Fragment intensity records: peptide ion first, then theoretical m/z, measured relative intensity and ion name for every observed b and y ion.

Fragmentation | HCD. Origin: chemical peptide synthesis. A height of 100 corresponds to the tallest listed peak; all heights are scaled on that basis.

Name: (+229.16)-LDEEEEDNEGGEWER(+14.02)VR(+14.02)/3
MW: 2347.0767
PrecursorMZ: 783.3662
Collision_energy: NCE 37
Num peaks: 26
189.135 100 y1
229.664 41 y3(2+)
288.203 22 y2
294.185 4 y4(2+)
343.254 35 b1
387.224 35 y5(2+)
458.281 75 b2
508.767 52 y8(2+)
573.289 5 y9(2+)
587.324 40 b3
630.310 95 y10(2+)
687.823 17 y11(2+)
716.366 67 b4
752.345 11 y12(2+)
816.866 11 y13(2+)
845.409 62 b5
881.387 4 y14(2+)
945.909 14 y15(2+)
974.452 23 b6
1003.422 4 y16(2+)
1016.527 7 y8
1030.948 4 b15(2+)
1089.479 59 b7
1203.521 15 b8
1332.564 6 b9
1575.650 5 b12

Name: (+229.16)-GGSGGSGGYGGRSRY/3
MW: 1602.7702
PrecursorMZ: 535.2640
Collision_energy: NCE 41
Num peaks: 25
182.081 6 y1
287.192 8 b1
319.672 3 y5(2+)
338.182 8 y2
344.213 9 b2
348.183 14 y6(2+)
425.214 22 y3
429.714 5 y7(2+)
431.245 27 b3
486.736 6 y9(2+)
488.267 42 b4
530.252 5 y10(2+)
545.288 97 b5
558.763 3 y11(2+)
587.273 6 y12(2+)
590.289 9 b12(2+)
630.789 9 y13(2+)
632.320 33 b6
633.805 23 b13(2+)
659.300 14 y14(2+)
689.342 36 b7
695.358 8 y6
746.363 100 b8
909.426 5 b9
1173.540 2 y12

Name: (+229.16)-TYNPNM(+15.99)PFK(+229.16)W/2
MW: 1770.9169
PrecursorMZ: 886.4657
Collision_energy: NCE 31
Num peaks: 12
331.218 32 b1
494.281 39 b2
562.355 22 y2
608.324 100 b3
784.421 31 b9(2+)
806.476 93 y4
819.420 41 b5
953.512 8 y5
966.455 21 b6
1164.607 37 y7
1278.650 9 y8
1441.714 8 y9

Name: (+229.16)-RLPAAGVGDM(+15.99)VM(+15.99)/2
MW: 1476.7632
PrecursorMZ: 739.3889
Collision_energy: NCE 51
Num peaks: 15
166.053 96 y1
265.122 17 y2
386.271 100 b1
398.256 58 b6(2+)
447.790 17 b7(2+)
476.301 23 b8(2+)
499.355 16 b2
533.814 87 b9(2+)
596.408 7 b3
667.445 23 b4
738.482 19 b5
795.504 67 b6
894.572 4 b7
951.594 10 b8
1066.621 48 b9

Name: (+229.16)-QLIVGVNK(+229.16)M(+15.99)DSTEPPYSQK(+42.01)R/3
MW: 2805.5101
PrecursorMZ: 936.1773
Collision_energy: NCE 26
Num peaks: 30
175.119 15 y1
358.229 26 b1
459.246 9 y7(2+)
471.313 22 b2
560.315 6 y4
584.397 24 b3
655.932 12 b8(2+)
683.465 17 b4
729.449 4 b9(2+)
740.487 6 b5
786.963 86 b10(2+)
820.431 3 y6
830.479 9 b11(2+)
839.555 5 b6
881.003 8 b12(2+)
917.484 97 y7
927.467 13 y13(2+)
945.524 100 b13(2+)
984.488 6 y14(2+)
1046.526 5 y8
1062.533 12 y16(2+)
1112.068 13 y17(2+)
1124.108 3 b16(2+)
1147.574 5 y9
1167.624 4 b17(2+)
1168.609 10 y18(2+)
1225.152 12 y19(2+)
1234.606 25 y10
1316.706 5 b19(2+)
1349.633 3 y11